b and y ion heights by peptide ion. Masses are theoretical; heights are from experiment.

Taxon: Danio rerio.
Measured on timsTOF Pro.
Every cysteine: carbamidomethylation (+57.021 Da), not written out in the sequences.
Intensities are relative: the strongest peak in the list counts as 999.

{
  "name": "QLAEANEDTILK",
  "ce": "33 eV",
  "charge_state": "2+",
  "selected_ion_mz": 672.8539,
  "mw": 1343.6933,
  "mz": [242.150,260.197,313.187,373.281,442.230,474.329,513.267,589.356,627.310,718.398,832.441,871.379,903.478,972.427,1032.521,1103.558,1216.642],
  "intensity": [209,465,285,70,273,267,197,244,64,366,825,151,999,139,389,500,52],
  "assignment": ["b2","y2","b3","y3","b4","y4","b5","y5","b6","y6","y7","b8","y8","b9","y9","y10","y11"]
}

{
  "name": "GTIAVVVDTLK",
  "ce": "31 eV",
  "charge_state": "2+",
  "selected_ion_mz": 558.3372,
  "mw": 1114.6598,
  "mz": [272.160,343.198,361.245,442.266,476.271,541.334,575.340,674.408,773.477,844.514,957.598],
  "intensity": [555,601,601,213,333,83,92,416,999,777,361],
  "assignment": ["b3","b4","y3","b5","y4","b6","y5","y6","y7","y8","y9"]
}

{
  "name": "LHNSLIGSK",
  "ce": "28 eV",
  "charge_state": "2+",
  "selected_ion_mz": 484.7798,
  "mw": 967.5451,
  "mz": [234.145,251.150,291.166,365.193,404.250,452.225,517.334,565.309,604.366,678.393,718.409,735.415,855.468],
  "intensity": [95,124,999,175,410,490,197,194,200,29,525,188,172],
  "assignment": ["y2","b2","y3","b3","y4","b4","y5","b5","y6","b6","y7","b7","y8"]
}

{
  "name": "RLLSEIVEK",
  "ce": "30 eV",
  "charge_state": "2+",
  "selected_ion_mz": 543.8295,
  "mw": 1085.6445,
  "mz": [276.155,375.224,383.277,470.309,488.308,599.351,617.350,704.383,712.435,811.504,817.467,930.551,940.546],
  "intensity": [48,179,118,48,244,362,310,253,999,384,222,48,288],
  "assignment": ["y2","y3","b3","b4","y4","b5","y5","y6","b6","b7","y7","y8","b8"]
}

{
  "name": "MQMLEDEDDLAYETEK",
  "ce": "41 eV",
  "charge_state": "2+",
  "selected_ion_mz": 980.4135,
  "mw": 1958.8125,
  "mz": [260.106,377.203,391.147,504.231,506.246,633.273,669.309,740.346,748.300,853.430,877.343,968.457,1083.484,1107.397,1212.527,1220.481,1327.554,1456.596],
  "intensity": [999,201,901,432,530,305,548,469,146,213,55,183,280,79,55,55,225,305],
  "assignment": ["b2","y3","b3","b4","y4","b5","y5","y6","b6","y7","b7","y8","y9","b9","y10","b10","y11","y12"]
}